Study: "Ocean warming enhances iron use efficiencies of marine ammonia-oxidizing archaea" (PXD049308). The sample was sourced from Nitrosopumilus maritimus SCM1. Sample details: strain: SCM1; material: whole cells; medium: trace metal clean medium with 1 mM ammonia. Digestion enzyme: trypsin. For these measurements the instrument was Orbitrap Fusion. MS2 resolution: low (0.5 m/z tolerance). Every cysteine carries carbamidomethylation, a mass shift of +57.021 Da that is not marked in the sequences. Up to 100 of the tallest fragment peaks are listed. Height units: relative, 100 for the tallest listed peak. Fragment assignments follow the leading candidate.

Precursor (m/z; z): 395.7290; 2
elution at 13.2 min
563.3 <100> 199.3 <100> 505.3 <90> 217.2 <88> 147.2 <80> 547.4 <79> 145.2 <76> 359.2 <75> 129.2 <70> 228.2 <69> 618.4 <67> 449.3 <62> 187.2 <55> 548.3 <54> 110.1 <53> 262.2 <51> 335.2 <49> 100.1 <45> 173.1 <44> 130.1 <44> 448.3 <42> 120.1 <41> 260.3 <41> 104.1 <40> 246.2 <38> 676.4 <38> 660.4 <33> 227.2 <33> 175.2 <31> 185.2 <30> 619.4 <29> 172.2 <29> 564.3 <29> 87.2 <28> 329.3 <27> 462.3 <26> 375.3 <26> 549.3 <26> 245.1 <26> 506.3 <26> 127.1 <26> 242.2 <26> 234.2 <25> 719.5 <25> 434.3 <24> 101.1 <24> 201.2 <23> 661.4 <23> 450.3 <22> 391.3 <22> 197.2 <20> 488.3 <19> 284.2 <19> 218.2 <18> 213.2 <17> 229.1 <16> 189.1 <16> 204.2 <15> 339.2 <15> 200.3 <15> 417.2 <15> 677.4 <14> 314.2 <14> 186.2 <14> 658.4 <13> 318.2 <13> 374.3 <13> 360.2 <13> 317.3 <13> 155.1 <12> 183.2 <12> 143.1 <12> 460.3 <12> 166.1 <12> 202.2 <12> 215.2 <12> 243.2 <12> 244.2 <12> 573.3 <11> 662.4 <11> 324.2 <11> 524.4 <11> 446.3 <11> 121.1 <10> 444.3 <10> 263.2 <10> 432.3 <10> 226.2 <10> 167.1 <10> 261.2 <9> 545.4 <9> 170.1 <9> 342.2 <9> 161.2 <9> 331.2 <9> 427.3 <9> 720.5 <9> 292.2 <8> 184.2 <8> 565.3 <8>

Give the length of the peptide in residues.
It has 7 residues.

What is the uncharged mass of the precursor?
789.443 Da, where the mass equals 2 times (m/z − 1.00728).

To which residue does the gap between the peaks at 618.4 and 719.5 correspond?
The distance between the peaks is 101.1, which fits the residue mass of threonine (T), 101.0.

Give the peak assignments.
147.2 [y1 +K], 260.3 [y2 +I], 391.3 [y3 +M], 505.3 [y4 +N], 618.4 [y5 +I], 719.5 [y6 +T], 173.1 [b2 +AT], 129.2 [y1-H2O], 242.2 [y2-H2O], 374.3 [y3-NH3], 488.3 [y4-NH3], 155.1 [b2-H2O], 145.2 [a2], 104.1 [imm. M], 506.3 [y4+i], 619.4 [y5+i], 720.5 [y6+i]

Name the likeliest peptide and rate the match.
ATINMIK
Reliability: 99%
Other possibilities: none close

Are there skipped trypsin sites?
None were missed.